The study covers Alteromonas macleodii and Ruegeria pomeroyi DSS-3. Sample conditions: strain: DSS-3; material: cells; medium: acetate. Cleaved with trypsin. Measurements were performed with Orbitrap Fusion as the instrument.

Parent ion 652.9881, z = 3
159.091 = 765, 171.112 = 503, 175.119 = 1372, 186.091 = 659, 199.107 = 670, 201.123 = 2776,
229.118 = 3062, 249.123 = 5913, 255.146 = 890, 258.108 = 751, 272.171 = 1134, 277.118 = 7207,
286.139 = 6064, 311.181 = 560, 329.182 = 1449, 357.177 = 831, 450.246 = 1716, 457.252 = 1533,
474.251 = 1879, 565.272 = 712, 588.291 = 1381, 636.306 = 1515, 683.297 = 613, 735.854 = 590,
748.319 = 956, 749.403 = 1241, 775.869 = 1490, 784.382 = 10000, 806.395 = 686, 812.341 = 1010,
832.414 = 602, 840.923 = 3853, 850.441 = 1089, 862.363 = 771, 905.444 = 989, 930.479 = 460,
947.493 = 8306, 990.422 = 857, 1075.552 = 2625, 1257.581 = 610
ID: FELPGRGPIGANC(+57.02)MANPR (secure)
Modifications: carbamidomethylation on C13
Molecular formula: C83H133N27O24S2
Matched intensity: 59%
Bonds covered: 12 of 17
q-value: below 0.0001
Organism: Ruegeria pomeroyi
Fragment ions: 171.112 is int(IG); 175.119 is y1; 249.123 is a2; 255.146 is y2-NH3; 272.171 is y2; 277.118 is b2; 286.139 is y5-NH3²⁺; 311.181 is int(PGR); 457.252 is y4; 588.291 is y5; 735.854 is y14²⁺; 748.319 is y6; 775.869 is y15-NH3²⁺; 784.382 is y15²⁺; 832.414 is y16-NH3²⁺; 840.923 is y16²⁺; 862.363 is y7; 905.444 is y17²⁺; 990.422 is y9; 1257.581 is y12
Likely also present: VEGAPTLADFQR (2+, m/z 652.33): 229.118 is b2; 357.177 is b4; 450.246 is y3; 565.272 is y4; 636.306 is y5; 850.441 is y7; 947.493 is y8; 1075.552 is y10